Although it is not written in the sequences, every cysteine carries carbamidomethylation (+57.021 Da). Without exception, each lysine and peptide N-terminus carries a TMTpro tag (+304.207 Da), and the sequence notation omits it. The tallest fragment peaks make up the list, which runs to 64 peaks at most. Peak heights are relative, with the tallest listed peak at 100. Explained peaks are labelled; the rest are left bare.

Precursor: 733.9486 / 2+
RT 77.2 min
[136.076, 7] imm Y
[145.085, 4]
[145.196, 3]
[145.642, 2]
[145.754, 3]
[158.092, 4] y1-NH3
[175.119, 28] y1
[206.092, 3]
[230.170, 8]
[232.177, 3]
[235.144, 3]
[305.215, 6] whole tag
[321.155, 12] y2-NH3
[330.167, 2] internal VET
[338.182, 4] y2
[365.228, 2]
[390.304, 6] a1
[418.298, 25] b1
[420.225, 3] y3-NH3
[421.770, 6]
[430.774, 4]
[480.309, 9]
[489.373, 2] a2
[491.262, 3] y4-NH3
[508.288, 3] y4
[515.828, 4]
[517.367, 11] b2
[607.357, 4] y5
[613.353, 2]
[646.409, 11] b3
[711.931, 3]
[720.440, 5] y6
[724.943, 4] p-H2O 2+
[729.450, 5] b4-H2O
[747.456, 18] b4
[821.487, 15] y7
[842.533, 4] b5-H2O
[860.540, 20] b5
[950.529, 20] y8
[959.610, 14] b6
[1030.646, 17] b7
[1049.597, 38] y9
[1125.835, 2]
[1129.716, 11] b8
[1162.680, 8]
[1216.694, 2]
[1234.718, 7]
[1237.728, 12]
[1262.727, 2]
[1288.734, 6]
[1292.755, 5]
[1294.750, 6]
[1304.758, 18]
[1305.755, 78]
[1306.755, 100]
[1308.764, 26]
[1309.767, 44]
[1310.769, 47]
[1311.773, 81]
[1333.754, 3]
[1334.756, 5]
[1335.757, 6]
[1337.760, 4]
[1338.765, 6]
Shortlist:
1. LVETLVAVYR - confident
Modifications: only the fixed ones | Chemical formula: C62[13C]7H116N14[15N]2O18 | Error: -0.2 ppm | Bonds covered: 9 of 9 | Protein match: Alsin (Als2, Q920R0) | Organism: Mus musculus | Measured neutral mass: 1465.883 Da

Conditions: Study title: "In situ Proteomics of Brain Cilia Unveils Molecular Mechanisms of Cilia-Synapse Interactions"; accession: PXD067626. Derived from Mus musculus. Recorded for this sample: extract: streptavidin-enriched biotinylated proteins; fraction: fraction 9. The digestion used trypsin. Fragmentation by HCD.